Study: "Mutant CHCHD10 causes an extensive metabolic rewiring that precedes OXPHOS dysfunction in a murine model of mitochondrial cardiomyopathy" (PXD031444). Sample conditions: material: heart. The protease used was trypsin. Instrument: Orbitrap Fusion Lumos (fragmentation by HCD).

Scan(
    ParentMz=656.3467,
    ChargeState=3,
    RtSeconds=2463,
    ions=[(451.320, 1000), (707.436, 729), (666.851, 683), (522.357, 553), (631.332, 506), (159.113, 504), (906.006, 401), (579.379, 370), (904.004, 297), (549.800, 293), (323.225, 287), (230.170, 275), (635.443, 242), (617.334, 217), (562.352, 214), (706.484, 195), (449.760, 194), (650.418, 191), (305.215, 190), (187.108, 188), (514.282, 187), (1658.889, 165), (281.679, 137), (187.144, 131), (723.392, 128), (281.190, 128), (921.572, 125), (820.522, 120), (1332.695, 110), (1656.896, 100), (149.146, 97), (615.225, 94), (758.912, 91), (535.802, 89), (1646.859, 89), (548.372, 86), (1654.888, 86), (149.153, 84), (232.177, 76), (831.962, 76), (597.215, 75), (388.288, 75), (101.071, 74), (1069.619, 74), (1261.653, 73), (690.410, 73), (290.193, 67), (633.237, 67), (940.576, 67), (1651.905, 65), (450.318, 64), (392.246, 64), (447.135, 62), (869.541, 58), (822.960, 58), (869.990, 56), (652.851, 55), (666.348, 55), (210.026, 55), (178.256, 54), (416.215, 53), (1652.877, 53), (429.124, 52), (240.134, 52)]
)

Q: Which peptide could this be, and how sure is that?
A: {"SVDDSEVGTGVTIGAQK[+304.2071]": "99%"}

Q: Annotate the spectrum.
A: y1 at 451.320 | y2 at 579.379 | y2++ at 290.193 | y3 at 650.418 | y4 at 707.436 | y5 at 820.522 | y6 at 921.572 | b2 at 187.108 | b6 at 633.237 | y2-NH3 at 562.352 | y2-NH3++ at 281.679 | y4-NH3 at 690.410 | b6-H2O at 615.225 | a2 at 159.113 | int(DDSE) at 447.135 | imm Q at 101.071 | whole tag at 305.215

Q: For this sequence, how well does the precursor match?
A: +0.2 ppm, based on a calculated m/z of 656.3466.

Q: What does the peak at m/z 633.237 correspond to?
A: Ion b6 is the peak at m/z 633.237: the first 6 residues (SVDDSE), charge 1+.

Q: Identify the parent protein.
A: Titin (Ttn, A2ASS6), residues 3784 to 3800.

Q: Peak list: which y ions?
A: y1, y2, y3, y4, y5 and y6.